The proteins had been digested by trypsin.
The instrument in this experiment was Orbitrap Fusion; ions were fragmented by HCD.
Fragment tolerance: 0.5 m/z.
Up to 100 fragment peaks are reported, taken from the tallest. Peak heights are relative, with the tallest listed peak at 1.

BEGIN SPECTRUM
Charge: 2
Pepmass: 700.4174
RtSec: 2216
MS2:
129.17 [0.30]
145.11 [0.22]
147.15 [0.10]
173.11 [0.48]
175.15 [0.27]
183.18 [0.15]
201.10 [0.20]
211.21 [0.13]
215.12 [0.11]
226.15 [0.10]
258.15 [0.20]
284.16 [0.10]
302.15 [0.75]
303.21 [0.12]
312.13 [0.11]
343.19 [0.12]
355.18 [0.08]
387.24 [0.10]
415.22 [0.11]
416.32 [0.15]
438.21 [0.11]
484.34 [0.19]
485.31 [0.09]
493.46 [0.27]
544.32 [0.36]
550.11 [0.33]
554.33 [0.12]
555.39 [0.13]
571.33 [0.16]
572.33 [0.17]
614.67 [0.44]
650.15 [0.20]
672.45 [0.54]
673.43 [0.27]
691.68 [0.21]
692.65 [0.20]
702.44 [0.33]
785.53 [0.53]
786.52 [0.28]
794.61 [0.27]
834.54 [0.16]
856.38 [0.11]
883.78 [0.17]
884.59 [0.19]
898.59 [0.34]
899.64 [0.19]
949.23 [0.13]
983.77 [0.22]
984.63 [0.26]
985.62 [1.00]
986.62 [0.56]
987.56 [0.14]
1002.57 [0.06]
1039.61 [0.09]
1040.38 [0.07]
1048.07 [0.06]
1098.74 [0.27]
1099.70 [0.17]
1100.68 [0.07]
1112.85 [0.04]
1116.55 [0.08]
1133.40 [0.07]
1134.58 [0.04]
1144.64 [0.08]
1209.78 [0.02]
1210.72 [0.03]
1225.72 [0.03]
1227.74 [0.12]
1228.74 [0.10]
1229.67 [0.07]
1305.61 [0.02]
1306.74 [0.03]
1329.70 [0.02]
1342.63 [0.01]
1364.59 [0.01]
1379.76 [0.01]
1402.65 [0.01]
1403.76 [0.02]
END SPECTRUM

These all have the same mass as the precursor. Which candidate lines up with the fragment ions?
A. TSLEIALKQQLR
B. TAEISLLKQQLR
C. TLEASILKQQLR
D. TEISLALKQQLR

Choice B, TAEISLLKQQLR.

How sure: secure
Assigned peaks:
175.15 y(1)+
416.32 y(3)+
544.32 y(4)+
672.45 y(5)+
785.53 y(6)+
898.59 y(7)+
985.62 y(8)+
493.46 y(8)++
1098.74 y(9)+
550.11 y(9)++
1227.74 y(10)+
614.67 y(10)++
650.15 y(11)++
173.11 b(2)+
302.15 b(3)+
415.22 b(4)+
984.63 b(9)+
1112.85 b(10)+
1225.72 b(11)+
1209.78 y(10)-H2O+
1210.72 y(10)-NH3+
284.16 b(3)-H2O+
145.11 a(2)+
387.24 a(4)+
484.34 b(5)-H2O+ or y(8)-H2O++
691.68 prec-H2O++
673.43 y(5)+ 13C
786.52 y(6)+ 13C
899.64 y(7)+ 13C
986.62 y(8)+ 13C
1099.70 y(9)+ 13C
1228.74 y(10)+ 13C